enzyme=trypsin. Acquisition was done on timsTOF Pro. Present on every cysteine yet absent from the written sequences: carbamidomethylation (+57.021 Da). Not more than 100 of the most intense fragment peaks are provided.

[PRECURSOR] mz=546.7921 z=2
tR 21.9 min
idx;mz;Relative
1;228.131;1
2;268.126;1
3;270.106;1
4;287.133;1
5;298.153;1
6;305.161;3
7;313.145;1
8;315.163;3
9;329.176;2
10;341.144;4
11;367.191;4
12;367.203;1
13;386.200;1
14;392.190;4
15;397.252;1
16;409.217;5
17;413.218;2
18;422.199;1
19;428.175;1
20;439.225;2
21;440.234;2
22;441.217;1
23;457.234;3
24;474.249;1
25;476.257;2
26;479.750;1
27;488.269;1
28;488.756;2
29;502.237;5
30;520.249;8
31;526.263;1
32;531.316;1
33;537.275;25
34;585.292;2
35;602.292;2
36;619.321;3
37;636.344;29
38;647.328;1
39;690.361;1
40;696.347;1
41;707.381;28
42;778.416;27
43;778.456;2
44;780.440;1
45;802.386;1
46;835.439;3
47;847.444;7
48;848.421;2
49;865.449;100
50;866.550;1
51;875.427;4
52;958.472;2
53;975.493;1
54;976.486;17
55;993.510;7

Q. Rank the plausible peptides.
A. VQSAAVQSFR (very high, 99%)

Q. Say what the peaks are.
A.
* 228.131 = b2
* 287.133 = int(QSA)
* 305.161 = y2-NH3
* 315.163 = b3
* 386.200 = b4
* 392.190 = y3-NH3
* 409.217 = y3
* 439.225 = b5-H2O
* 457.234 = b5
* 520.249 = y4-NH3
* 537.275 = y4
* 619.321 = y5-NH3
* 636.344 = y5
* 690.361 = y6-NH3
* 707.381 = y6
* 778.416 = y7
* 847.444 = y8-H2O
* 848.421 = y8-NH3
* 865.449 = y8
* 975.493 = y9-H2O
* 976.486 = y9-NH3
* 993.510 = y9

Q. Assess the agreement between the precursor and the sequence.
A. -2.5 ppm, based on a calculated m/z of 546.7935.

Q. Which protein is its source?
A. Vitellogenin 3, phosvitinless (vtg3, A0A6P6KWK8, Carassius auratus), residues 514 to 523 (other genes whose proteins hold it: 20).

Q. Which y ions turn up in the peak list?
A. y3, y4, y5, y6, y7, y8 and y9.

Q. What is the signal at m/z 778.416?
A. m/z: 778.416 | Ion: y7 | Description: the last 7 residues (AAVQSFR), charge 1+